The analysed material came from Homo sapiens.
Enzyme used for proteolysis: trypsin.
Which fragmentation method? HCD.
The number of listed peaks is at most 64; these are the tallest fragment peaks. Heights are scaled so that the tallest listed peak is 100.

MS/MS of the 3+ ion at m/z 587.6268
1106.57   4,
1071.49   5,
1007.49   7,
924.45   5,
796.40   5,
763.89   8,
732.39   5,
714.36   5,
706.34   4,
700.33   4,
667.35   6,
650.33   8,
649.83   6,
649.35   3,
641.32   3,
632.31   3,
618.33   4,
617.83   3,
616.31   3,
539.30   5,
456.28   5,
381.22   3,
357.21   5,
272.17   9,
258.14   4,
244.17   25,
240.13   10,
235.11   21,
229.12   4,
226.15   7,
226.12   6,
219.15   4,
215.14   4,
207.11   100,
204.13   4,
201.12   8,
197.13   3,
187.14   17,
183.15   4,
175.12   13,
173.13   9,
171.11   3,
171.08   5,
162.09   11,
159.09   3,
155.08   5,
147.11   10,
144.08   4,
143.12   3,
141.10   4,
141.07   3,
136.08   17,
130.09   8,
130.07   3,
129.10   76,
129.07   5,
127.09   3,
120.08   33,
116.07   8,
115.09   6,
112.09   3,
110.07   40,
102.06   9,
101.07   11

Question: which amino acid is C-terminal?
K, that is, lysine.

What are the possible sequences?
SFVEKVM[+15.9949]QEQGTHPK
Est. probability: 0.99

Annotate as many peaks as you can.
a2	207.11
y1-18	129.10
Imm-H	110.07
Imm-F	120.08
y2	244.17
b2	235.11
Imm-Q	101.07
y1	147.11
internal-EK-18	240.13
Imm-E	102.06
y13(2+)	763.89
internal-VE-28	201.12
y6-17	650.33
y1-17	130.09
y9-64	1007.49
y2-18	226.15
y6	667.35
y11(2+)	649.83
internal-VEK	357.21
y12(2+)	714.36
y9	1071.49
y8	924.45
y5	539.30
internal-VEKV	456.28
y7	796.40
y10-64	1106.57
internal-EK	258.14
internal-VE	229.12
y11-64(2+) 13C	618.33
y11-64(2+)	617.83
y3	381.22
y11-17(2+)	641.32
y6-18	649.35

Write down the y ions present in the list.
y1, y2, y3, y5, y6, y7, y8, y9, y11, y12 and y13.